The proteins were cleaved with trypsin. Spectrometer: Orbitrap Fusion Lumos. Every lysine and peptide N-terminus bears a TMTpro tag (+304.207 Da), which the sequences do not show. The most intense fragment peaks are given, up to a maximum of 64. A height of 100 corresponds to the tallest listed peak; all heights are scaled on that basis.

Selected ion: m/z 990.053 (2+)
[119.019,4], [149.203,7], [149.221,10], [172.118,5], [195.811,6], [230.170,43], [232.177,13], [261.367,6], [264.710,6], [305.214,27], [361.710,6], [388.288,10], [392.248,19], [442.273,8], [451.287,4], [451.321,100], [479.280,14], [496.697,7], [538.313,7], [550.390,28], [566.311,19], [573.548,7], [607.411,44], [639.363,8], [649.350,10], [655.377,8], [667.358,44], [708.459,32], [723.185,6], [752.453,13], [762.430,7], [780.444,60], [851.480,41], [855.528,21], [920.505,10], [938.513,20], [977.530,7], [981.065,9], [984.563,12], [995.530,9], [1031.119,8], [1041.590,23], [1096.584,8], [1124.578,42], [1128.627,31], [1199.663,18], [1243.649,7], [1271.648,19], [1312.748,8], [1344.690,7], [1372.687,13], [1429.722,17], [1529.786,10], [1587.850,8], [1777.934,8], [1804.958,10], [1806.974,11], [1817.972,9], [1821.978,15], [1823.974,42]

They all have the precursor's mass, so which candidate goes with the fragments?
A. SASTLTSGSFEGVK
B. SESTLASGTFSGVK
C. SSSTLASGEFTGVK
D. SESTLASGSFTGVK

C
How many b and y ions match? 9 for A, 7 for B, 23 for C and 11 for D.

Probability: 0.99
What each peak is: intact tag at 305.214; b1 at 392.248; a2 at 451.287; y1 at 451.321; b2 at 479.280; a3 at 538.313; y2 at 550.390; b3 at 566.311; y3 at 607.411; a4 at 639.363; b4-H2O at 649.350; b4 at 667.358; y4 at 708.459; a5 at 752.453; b5-H2O at 762.430; b5 at 780.444; b6 at 851.480; y5 at 855.528; b7-H2O at 920.505; b7 at 938.513; b8-H2O at 977.530; y6 at 984.563; b8 at 995.530; y7 at 1041.590; a9 at 1096.584; b9 at 1124.578; y8 at 1128.627; y9 at 1199.663; a10 at 1243.649; b10 at 1271.648; y10 at 1312.748; b11 at 1372.687; b12 at 1429.722; y13 at 1587.850